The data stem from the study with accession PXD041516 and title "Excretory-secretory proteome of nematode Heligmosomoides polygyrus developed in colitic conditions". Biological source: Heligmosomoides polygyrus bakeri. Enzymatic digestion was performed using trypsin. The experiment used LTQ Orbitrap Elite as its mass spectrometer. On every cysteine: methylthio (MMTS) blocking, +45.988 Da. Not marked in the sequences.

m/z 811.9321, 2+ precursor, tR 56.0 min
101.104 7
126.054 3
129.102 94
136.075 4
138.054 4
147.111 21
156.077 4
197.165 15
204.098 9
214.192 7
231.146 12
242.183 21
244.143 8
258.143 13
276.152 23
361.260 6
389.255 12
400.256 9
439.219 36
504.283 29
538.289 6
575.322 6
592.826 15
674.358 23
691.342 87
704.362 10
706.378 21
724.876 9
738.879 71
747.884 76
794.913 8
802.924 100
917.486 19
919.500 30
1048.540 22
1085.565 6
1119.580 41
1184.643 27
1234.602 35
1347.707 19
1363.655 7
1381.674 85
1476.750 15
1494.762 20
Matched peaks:
  147.111 y1
  276.152 y2
  439.219 y3
  538.289 y4
  706.378 y6
  919.500 y8
  1048.540 y9
  1119.580 y10
  1234.602 y11
  1381.674 y12
  691.342 y12^2
  1494.762 y13
  747.884 y13^2
  389.255 b3
  504.283 b4
  575.322 b5
  704.362 b6
  917.486 b8
  1085.565 b10
  1184.643 b11
  592.826 b11^2
  1347.707 b12
  674.358 b12^2
  1476.750 b13
  738.879 b13^2
  129.102 y1-18
  258.143 y2-18
  1363.655 y12-18
  214.192 a2
  361.260 a3
  802.924 parent-18^2
  136.075 immonium Y
Proposed peptide: KIFDAEGRPAVYEK
How sure: 99%
Taxon: Heligmosomoides polygyrus; Order taken from the database: G7-R8, P9-A10